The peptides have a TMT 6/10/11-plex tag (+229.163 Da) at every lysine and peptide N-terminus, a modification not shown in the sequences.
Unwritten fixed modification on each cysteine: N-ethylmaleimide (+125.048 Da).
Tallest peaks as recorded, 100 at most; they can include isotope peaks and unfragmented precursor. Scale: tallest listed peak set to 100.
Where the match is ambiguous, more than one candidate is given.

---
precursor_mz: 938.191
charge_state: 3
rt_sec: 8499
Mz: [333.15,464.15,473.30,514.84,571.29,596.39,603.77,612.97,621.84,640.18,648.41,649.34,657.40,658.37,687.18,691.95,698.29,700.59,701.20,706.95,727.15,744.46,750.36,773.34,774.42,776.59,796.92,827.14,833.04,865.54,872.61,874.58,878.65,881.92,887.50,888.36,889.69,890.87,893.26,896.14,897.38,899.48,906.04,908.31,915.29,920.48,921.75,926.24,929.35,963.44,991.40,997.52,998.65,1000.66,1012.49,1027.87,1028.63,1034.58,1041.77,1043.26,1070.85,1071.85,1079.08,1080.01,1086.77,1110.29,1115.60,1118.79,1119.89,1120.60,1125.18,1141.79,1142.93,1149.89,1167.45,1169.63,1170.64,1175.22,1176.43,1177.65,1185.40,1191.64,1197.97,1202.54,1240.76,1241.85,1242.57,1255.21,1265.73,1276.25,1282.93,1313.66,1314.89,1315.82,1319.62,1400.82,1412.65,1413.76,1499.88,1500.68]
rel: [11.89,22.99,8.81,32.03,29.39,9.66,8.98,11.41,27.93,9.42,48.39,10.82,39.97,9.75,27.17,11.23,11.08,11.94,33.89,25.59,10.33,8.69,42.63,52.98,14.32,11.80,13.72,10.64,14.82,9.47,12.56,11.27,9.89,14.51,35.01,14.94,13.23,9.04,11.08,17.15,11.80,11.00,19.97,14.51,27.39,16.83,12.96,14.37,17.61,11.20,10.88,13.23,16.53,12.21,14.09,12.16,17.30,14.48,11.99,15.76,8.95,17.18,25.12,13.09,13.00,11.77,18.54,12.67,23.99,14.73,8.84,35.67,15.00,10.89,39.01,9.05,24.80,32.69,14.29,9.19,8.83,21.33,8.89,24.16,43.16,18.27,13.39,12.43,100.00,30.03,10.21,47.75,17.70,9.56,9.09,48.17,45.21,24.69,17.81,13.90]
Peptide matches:
* SVASIGGNIITASPISDLNPVLMASR: 0.99
Mods: only the fixed ones
Molecular formula: C119[13C]4H211N32[15N]O39S
Monoisotopic mass: 2811.5367 Da
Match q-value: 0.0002
From protein: Xanthine dehydrogenase/oxidase (Xdh, Q00519)
Measured neutral mass: 2811.551 Da
Peak annotations: 333.15 (y(3)); 464.15 (y(4)); 773.34 (y(7)); 887.50 (y(8)); 1115.60 (y(10)); 1202.54 (y(11)); 1412.65 (y(13)); 706.95 (y(13) 2+); 1499.88 (y(14)); 750.36 (y(14) 2+); 744.46 (b(6)); 915.29 (b(8)); 1028.63 (b(9)); 514.84 (b(9) 2+); 1141.79 (b(10)); 1242.57 (b(11)); 1313.66 (b(12)); 657.40 (b(12) 2+); 1400.82 (b(13)); 701.20 (b(13) 2+); 963.44 (b(18) 2+); 1118.79 (b(21) 2+); 1175.22 (b(22) 2+); 1240.76 (b(23) 2+); 1276.25 (b(24) 2+); 1319.62 (b(25) 2+); 774.42 (y(7) isotope); 888.36 (y(8) isotope); 1142.93 (b(10) isotope); 1413.76 (y(13) isotope)

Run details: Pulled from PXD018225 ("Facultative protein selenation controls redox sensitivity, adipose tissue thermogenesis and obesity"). The specimen is from Mus musculus. The digestion used trypsin. Setup: LTQ Orbitrap Velos, CID. Fragments were measured at unit resolution, so match them within 0.5 m/z.